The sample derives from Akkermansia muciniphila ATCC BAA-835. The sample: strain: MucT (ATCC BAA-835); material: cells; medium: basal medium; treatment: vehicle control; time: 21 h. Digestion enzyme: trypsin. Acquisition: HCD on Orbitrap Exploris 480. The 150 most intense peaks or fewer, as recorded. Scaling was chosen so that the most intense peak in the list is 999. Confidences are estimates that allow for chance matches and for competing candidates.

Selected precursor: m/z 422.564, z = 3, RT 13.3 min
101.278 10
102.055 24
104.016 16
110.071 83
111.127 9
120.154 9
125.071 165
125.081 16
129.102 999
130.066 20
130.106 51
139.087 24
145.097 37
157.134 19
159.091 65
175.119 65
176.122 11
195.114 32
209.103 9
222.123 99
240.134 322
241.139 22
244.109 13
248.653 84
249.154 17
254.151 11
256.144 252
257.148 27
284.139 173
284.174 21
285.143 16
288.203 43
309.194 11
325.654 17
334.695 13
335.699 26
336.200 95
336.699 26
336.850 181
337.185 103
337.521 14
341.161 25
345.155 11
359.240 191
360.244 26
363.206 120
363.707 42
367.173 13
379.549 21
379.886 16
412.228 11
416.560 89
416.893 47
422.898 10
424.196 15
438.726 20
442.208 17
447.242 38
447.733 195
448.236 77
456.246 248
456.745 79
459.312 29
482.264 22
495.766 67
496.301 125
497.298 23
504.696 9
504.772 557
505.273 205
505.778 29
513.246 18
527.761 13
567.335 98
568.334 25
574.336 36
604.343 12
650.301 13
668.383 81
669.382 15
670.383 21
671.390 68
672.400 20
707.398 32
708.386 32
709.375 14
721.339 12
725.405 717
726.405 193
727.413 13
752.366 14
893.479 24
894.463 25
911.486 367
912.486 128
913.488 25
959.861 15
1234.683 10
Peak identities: y7 725.405, y9 2+ 504.772, y8 911.486, b2-H2O 240.134, PW-CO internal 256.144, y8 2+ 456.246, y9 2+ 13C 505.273, y8-NH3 2+ 447.733, y7 13C 726.405, y3 359.240, y9 3+ 336.850, PW internal 284.139, y8 13C 912.486, y4 496.301, y7 2+ 363.206, y9 3+ 13C 337.185, y5 567.335, p-H2O 3+ 416.560, y4 2+ 248.653, imm H 110.071, y6 668.383, y8 2+ 13C 456.745, y8-NH3 2+ 13C 448.236, y9-H2O 2+ 495.766, y1 175.119, imm W 159.091, p-H2O 3+ 13C 416.893, y2 288.203, y7 2+ 13C 363.707, y8-H2O 2+ 447.242, y7-NH3 708.386, y7-H2O 707.398, y9 2+ 13C2 505.778, PW-CO internal 13C 257.148, y3 13C 360.244, PWG internal 341.161, y8 13C2 913.488, y5 13C 568.334, y8-NH3 894.463, a1 102.055, y8-H2O 893.479, b2-H2O 13C 241.139, y5 2+ 284.174, y10 3+ 379.549, PWGTA internal 513.246, PWGT internal 442.208, y4 2+ 13C 249.154, y10 3+ 13C 379.886, PW internal 13C 285.143, y6 13C 669.382, b7-H2O 752.366, y9 3+ 13C2 337.521, PWGTAH internal 650.301, WG internal 244.109, y7 13C2 727.413, GTAH internal 367.173, y6 2+ 334.695, WGT internal 345.155, y1 13C 176.122, AH internal 209.103
Peptide call: EKPWGTAHALR (0.99)
PTMs: none | Monoisotopic mass: 1264.6677 Da | Intensity explained: 73% | Backbone bonds with an ion: 10 of 10 | Source protein: Nucleotidyl transferase domain-containing protein (Amuc_0031, B2UL89) | Residues: 84-94 | Organism: Akkermansia muciniphila | Observed mass: 1264.670 Da | Order taken from the database: none